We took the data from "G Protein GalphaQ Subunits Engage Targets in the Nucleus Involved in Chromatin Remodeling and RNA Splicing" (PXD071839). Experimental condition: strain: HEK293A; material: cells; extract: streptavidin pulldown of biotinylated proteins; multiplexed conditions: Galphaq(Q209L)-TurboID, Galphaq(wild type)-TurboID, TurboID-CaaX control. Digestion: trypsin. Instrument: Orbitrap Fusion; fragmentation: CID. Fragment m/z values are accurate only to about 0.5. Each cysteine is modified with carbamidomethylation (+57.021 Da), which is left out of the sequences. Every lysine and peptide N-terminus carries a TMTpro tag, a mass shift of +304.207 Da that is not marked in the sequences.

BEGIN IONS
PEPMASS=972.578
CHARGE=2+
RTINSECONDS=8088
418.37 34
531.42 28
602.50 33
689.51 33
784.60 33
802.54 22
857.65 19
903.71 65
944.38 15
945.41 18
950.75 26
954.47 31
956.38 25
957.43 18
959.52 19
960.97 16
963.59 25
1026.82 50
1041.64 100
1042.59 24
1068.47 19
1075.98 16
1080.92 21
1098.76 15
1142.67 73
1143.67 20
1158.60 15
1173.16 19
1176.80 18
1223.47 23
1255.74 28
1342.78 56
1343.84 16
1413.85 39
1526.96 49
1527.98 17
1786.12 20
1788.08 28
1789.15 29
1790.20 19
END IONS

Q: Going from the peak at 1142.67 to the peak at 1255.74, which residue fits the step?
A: Spacing 113.07 -> leucine or isoleucine (L/I), residue mass 113.08.

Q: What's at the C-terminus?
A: It is arginine (R).

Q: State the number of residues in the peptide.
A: Residue count: 16.

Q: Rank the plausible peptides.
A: LLASITPSPSGQSIIR [99%]

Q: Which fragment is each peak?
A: y8+ 857.65, y10+ 1041.64, y11+ 1142.67, y12+ 1255.74, y13+ 1342.78, y14+ 1413.85, y15+ 1526.96, b1+ 418.37, b2+ 531.42, b3+ 602.50, b4+ 689.51, b5+ 802.54, b6+ 903.71, b5-H2O+ 784.60, parent-H2O++ 963.59, y10+ isotope 1042.59, y11+ isotope 1143.67, y13+ isotope 1343.84, y15+ isotope 1527.98

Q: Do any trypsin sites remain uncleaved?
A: The peptide contains none.

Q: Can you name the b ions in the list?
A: b1, b2, b3, b4, b5 and b6.

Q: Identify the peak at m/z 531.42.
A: The ion at m/z 531.42 is b2+, corresponding to the first 2 residues (LL), charge 1+.

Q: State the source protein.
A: Protein sprouty homolog 3 (SPRY3, O43610), residues 99 to 114.